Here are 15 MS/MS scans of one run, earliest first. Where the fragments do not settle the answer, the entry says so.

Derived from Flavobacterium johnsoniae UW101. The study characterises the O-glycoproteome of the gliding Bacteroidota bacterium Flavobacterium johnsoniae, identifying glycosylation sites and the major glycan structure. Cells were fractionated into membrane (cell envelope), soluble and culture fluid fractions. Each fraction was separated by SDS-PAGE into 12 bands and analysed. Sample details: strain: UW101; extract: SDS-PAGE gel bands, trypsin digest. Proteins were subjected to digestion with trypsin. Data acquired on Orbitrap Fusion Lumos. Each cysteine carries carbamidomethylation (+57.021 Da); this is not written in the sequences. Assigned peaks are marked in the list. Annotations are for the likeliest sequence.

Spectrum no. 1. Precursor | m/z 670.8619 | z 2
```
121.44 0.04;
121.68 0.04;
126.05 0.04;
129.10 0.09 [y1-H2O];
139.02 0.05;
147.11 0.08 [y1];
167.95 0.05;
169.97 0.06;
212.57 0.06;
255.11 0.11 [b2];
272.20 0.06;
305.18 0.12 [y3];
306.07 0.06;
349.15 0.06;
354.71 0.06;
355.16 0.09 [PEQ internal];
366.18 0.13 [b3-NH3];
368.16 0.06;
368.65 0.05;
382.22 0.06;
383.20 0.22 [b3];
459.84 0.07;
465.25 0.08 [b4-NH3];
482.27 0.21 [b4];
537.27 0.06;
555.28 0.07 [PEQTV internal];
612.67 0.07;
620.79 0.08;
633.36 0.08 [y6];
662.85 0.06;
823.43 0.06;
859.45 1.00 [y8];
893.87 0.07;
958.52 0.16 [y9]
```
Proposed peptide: (+26)-NNKVPEQTVTGK
Estimated probability: 85%
Also possible: anything else (prob. 15%)
Precursor mass error: -0.2 ppm | Intensity explained: 67% | Order not shown by the fragments: N1-N2, P5-E6, Q7-V9, T10-G11

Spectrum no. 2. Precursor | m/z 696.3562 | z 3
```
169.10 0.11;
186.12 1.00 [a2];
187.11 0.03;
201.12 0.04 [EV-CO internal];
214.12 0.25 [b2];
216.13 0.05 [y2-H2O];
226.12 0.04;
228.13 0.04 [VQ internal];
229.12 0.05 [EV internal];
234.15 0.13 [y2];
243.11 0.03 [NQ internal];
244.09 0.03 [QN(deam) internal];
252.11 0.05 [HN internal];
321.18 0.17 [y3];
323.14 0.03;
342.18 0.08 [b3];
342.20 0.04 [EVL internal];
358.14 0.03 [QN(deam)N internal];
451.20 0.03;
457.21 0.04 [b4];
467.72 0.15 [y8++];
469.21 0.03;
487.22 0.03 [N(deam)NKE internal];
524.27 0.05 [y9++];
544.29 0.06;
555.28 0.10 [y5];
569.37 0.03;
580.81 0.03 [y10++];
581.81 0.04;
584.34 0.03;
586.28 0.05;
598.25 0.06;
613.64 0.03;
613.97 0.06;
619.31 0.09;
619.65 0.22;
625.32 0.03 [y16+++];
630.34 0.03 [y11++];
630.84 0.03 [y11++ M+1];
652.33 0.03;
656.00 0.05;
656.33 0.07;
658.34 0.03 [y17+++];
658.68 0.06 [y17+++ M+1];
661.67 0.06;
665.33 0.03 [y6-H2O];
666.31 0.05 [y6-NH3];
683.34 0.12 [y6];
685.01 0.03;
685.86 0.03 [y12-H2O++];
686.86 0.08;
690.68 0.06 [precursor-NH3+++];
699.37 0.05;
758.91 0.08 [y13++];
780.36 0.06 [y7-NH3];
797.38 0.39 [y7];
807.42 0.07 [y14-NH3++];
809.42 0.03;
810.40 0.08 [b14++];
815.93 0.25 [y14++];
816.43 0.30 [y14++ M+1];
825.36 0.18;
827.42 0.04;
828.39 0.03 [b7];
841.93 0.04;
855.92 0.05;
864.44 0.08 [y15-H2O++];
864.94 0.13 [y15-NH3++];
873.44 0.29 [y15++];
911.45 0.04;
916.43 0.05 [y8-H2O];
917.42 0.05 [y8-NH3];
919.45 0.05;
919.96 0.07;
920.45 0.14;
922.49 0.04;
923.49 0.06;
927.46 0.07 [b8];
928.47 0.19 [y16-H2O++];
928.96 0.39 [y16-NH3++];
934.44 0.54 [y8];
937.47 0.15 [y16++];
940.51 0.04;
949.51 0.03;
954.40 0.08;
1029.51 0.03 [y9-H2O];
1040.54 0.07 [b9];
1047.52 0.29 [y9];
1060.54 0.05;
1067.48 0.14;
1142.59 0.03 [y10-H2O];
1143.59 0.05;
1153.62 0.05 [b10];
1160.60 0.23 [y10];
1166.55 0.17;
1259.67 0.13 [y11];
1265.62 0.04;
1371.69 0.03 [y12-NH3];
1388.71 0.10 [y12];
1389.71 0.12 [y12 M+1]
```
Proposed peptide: NVQN(deam)NKEVLLHNQSFSSK
Estimated probability: 95%
Also possible: none found
Precursor mass error: +1.2 ppm | Intensity explained: 73% | Order not shown by the fragments: S17-K18

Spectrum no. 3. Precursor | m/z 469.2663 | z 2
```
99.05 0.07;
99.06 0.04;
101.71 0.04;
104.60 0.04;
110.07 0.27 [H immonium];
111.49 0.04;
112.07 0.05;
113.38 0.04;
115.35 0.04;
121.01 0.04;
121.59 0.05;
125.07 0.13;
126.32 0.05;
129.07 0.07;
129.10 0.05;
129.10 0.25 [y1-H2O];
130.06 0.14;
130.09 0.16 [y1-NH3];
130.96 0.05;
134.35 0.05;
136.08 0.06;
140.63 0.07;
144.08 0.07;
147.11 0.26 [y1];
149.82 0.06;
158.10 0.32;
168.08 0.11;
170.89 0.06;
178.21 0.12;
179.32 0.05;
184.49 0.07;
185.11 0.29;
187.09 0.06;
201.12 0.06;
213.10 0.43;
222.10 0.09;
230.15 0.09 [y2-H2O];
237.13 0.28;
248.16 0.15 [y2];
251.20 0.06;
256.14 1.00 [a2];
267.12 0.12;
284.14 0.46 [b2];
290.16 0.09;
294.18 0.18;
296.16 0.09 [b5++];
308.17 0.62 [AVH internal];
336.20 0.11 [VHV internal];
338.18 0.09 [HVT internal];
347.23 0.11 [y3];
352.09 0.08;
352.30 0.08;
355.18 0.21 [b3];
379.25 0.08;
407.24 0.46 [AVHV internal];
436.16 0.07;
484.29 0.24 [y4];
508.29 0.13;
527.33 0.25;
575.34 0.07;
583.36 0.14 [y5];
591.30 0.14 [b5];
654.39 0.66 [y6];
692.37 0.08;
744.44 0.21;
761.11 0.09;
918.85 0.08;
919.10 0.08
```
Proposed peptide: (+26)-AWAVHVTK
Estimated probability: 85%
Also possible: anything else (prob. 15%)
Precursor mass error: -0.1 ppm | Intensity explained: 53% | Order not shown by the fragments: A1-W2

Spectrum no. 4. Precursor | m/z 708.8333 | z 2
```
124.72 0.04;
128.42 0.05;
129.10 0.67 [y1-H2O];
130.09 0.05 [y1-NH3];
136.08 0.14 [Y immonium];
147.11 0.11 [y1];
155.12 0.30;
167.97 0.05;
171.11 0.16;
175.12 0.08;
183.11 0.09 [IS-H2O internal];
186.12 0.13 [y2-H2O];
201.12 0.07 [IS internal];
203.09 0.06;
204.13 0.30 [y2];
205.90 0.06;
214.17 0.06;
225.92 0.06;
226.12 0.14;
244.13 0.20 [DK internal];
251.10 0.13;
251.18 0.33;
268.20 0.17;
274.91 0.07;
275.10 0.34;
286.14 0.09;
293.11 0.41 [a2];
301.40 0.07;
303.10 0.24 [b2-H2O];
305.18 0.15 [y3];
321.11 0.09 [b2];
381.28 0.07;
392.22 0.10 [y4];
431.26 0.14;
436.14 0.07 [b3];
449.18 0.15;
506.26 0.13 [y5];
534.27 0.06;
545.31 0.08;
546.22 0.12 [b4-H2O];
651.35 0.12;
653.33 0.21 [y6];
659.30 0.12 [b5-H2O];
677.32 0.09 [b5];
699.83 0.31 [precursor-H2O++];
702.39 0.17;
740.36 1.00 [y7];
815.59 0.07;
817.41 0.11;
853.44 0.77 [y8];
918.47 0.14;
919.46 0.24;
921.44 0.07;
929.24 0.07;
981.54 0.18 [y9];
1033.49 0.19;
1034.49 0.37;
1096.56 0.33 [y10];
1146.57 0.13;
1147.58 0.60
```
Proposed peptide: (ac)-DYDKISFNSTGK
Estimated probability: 85%
Also possible: anything else (prob. 15%)
Precursor mass error: -3.4 ppm | Intensity explained: 55% | Order not shown by the fragments: D1-Y2

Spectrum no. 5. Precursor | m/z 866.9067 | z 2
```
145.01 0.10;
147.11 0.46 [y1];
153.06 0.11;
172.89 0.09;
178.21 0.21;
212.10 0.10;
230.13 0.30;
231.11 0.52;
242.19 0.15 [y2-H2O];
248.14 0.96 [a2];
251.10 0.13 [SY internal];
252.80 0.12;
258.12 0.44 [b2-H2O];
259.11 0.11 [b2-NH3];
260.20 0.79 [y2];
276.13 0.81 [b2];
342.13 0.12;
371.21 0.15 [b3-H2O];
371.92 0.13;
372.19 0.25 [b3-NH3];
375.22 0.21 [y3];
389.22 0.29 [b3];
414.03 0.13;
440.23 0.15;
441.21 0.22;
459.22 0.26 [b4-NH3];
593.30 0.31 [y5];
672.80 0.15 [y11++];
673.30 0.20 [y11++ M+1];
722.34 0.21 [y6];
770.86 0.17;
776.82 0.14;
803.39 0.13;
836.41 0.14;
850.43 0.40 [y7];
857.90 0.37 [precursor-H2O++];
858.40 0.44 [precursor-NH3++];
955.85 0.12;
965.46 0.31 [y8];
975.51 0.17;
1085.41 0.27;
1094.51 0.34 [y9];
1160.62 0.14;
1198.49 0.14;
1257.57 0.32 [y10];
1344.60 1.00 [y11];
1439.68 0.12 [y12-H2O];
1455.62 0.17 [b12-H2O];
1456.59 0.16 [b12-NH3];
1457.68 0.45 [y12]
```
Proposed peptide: QFISYEDKQ(deam)SMDLK
Estimated probability: 99%
Also possible: none found
Precursor mass error: -2.1 ppm | Intensity explained: 73% | Order not shown by the fragments: Q1-F2, S10-M11

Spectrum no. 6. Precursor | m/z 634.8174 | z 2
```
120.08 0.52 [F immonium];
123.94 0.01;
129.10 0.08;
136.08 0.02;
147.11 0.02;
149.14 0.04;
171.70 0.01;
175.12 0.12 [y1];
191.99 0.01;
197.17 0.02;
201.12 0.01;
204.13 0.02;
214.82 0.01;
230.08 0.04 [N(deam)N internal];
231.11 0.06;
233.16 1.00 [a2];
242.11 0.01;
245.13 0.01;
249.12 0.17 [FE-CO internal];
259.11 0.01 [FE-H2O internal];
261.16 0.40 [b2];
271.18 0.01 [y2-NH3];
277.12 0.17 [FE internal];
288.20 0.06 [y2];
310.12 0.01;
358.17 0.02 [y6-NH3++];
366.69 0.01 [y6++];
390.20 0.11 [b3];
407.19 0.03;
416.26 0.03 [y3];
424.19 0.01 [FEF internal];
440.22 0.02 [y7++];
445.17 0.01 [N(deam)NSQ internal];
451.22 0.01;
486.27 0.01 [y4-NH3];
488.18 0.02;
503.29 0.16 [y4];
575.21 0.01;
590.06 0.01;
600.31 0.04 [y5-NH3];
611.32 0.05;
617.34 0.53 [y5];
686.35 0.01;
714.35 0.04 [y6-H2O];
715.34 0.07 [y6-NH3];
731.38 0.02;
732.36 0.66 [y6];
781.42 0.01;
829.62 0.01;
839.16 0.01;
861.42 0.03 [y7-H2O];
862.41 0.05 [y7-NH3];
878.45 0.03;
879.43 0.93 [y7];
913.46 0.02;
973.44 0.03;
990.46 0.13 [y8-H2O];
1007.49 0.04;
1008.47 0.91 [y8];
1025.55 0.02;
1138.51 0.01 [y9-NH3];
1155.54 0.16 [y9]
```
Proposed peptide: LFEFN(deam)NSQIR
Estimated probability: 98%
Also possible: none found
Precursor mass error: +0.4 ppm | Intensity explained: 90% | Order not shown by the fragments: none

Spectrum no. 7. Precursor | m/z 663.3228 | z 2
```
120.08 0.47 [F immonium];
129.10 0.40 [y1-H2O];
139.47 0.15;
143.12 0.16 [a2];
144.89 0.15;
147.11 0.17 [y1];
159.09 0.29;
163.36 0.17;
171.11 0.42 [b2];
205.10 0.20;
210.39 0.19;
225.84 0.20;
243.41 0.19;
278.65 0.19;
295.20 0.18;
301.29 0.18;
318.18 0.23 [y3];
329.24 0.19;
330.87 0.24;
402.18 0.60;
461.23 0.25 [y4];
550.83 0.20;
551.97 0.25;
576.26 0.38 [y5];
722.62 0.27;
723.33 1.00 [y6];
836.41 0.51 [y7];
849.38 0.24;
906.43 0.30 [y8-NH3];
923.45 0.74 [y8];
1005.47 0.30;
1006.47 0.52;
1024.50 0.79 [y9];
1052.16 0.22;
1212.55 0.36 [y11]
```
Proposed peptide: IGMTSIFDE(me)NGK
Estimated probability: 90%
Also possible: none found
Precursor mass error: -1.7 ppm | Intensity explained: 55% | Order not shown by the fragments: N10-G11

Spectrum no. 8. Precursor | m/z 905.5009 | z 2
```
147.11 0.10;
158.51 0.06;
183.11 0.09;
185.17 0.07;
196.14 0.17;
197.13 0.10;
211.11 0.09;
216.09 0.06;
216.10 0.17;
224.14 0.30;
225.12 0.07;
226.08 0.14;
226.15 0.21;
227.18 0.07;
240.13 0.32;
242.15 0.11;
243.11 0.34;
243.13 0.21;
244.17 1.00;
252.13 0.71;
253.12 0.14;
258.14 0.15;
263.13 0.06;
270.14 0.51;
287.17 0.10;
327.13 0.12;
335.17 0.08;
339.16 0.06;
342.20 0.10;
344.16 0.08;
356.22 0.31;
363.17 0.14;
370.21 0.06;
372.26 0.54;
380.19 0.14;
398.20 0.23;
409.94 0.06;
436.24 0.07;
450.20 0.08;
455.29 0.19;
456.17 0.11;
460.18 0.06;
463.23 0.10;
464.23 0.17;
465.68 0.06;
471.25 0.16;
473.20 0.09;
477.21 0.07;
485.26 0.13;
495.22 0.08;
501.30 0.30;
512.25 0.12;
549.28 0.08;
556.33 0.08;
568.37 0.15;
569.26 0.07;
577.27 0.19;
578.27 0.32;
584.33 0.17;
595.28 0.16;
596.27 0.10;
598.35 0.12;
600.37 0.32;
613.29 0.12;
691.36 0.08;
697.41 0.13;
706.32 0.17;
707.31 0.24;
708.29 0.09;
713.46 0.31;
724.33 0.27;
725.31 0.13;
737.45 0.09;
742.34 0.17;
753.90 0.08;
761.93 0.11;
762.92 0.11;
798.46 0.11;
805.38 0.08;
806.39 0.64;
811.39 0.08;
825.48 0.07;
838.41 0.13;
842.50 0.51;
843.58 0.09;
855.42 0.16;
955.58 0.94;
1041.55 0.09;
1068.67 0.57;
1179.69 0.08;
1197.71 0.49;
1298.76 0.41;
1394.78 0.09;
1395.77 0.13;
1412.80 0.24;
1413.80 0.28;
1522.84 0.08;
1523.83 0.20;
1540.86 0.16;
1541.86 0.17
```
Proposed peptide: none found

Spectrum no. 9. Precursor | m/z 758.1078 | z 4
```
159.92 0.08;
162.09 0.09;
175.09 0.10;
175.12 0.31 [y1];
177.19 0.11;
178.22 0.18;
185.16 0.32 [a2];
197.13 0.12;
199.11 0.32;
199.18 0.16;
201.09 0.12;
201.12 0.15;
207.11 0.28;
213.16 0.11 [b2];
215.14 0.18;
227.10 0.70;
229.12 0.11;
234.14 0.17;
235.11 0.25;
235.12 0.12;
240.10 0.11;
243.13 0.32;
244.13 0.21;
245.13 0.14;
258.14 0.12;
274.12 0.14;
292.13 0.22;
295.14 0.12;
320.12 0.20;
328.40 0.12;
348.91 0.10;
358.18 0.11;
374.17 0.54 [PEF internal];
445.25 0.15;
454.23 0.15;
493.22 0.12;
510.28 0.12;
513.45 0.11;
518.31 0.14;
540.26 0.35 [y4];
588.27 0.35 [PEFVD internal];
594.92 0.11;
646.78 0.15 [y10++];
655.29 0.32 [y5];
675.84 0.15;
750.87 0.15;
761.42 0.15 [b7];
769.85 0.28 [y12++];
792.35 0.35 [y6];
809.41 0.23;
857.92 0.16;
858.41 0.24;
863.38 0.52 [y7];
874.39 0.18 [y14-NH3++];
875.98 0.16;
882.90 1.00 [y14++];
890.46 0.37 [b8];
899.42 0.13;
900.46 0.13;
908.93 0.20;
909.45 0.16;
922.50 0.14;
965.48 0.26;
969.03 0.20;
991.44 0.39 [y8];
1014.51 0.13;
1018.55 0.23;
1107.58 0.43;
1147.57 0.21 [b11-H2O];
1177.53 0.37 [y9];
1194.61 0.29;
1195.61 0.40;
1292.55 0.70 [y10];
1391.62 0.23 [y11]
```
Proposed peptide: VLDKYAAETSSVPEFVDWQAHDFSMR isolated at M+1
Estimated probability: 99%
Also possible: none found
Intensity explained: 42% | Order not shown by the fragments: V1-L2, D3-A7, T9-V12, P13-E14, F23-M25

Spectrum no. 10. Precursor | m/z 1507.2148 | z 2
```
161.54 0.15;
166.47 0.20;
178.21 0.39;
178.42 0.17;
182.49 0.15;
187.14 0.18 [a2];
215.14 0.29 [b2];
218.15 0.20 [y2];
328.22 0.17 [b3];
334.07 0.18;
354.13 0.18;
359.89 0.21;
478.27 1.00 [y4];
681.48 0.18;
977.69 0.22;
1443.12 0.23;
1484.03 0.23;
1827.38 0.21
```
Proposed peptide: TILAQPFNYSTDETFNADYETIPYAK isolated at M+1
Estimated probability: 60%
Also possible: anything else (prob. 40%)

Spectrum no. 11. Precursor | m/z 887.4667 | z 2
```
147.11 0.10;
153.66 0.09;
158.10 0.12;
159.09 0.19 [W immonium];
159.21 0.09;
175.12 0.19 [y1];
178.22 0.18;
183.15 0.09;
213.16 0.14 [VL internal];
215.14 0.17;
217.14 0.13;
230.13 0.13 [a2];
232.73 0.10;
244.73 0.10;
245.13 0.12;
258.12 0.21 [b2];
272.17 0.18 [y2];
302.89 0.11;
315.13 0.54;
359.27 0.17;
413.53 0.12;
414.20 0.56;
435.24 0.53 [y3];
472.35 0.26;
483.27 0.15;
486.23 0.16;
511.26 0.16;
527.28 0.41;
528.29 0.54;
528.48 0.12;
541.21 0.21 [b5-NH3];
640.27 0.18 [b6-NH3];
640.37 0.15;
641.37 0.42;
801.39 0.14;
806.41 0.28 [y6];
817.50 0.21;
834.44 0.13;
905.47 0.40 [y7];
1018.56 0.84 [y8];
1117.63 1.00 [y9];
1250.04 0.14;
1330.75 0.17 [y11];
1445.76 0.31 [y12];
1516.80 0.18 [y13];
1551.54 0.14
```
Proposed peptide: WAADNVVLVE(me)LDYPR
Estimated probability: 80%
Also possible: WAADNVVLVELD(me)YPR (prob. 10%)
Too few site-determining ions to place the modification firmly.

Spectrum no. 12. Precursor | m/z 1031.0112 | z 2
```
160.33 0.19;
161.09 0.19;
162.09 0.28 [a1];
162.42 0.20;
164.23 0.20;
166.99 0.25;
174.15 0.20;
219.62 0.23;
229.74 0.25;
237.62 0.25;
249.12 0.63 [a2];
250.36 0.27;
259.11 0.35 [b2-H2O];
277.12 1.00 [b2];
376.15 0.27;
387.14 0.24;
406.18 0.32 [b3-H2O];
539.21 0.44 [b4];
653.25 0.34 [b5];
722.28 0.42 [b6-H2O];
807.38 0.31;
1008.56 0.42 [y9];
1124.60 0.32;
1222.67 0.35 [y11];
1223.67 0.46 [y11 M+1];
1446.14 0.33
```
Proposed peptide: (+26)-YSFDNSVVDGYTQVLSLK
Estimated probability: 40%
Also possible: anything else (prob. 60%)

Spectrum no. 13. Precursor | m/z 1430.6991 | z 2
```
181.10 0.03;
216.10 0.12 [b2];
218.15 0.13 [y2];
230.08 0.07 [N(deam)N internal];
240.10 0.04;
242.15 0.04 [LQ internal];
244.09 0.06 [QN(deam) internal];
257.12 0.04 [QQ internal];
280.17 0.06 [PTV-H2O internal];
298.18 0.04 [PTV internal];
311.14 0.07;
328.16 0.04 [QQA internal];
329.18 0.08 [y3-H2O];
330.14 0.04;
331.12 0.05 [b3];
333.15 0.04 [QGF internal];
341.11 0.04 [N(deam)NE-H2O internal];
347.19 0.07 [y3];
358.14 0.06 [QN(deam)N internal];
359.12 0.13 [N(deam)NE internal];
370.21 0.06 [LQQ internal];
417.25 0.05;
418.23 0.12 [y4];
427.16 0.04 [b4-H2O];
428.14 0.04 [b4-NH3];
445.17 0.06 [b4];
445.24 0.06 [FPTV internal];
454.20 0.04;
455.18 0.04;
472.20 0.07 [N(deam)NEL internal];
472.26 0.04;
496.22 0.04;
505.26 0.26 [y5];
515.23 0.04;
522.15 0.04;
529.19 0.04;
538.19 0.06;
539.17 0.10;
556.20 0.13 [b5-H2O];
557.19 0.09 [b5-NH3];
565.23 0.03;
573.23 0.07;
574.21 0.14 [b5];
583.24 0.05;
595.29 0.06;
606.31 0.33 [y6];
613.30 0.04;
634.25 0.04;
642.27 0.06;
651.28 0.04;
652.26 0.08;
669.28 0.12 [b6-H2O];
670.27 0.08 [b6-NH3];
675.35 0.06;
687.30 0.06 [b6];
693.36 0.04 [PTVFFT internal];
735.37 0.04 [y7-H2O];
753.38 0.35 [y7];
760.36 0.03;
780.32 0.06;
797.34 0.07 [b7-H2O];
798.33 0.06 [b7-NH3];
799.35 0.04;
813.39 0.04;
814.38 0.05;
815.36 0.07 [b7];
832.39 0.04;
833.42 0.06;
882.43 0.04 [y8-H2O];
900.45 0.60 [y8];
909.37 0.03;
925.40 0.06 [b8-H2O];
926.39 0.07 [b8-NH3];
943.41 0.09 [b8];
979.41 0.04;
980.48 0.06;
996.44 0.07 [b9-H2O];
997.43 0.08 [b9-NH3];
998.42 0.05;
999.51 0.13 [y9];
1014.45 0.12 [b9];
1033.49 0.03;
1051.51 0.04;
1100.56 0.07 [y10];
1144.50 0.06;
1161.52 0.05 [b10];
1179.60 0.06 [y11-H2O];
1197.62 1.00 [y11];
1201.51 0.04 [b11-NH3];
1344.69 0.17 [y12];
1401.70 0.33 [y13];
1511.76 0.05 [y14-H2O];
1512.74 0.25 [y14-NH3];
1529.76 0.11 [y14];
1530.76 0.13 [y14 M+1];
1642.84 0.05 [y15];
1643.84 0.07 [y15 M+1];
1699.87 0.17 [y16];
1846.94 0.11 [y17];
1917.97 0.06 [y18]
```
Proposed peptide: SQN(deam)NELQQAFGIQGFPTVFFTSAEAK
Estimated probability: 70%
Also possible: SQNN(deam)ELQQAFGIQGFPTVFFTSAEAK (prob. 25%)
Too few site-determining ions to place the modification firmly.

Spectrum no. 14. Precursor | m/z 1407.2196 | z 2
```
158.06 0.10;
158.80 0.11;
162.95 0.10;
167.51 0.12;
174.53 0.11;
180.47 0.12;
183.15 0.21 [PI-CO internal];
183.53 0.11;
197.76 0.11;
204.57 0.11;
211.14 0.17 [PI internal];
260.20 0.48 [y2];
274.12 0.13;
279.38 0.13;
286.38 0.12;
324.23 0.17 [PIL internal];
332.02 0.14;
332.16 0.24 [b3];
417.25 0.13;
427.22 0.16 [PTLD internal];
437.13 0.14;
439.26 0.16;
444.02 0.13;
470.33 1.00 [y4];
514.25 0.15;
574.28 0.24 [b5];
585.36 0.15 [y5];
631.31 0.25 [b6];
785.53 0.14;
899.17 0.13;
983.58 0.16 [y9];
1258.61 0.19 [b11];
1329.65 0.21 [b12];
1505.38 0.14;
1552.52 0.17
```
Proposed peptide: (+26)-FGTLEGVLDHYASGIEDSPTLDPILK
Estimated probability: 40%
Also possible: anything else (prob. 60%)

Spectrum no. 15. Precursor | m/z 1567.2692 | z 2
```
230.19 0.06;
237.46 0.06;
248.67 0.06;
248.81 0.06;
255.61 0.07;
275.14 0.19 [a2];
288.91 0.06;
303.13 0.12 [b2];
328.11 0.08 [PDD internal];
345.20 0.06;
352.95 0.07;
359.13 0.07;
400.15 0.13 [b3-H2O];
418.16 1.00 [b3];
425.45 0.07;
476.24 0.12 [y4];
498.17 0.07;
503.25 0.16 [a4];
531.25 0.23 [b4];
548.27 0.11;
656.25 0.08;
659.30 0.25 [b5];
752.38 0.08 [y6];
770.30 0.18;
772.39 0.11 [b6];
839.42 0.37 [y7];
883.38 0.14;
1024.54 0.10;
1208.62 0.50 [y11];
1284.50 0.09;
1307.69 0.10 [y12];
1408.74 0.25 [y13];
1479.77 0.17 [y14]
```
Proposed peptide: (+26)-EFDIQIPDDQAENIATVGQAISYIEEAK
Estimated probability: 40%
Also possible: anything else (prob. 60%)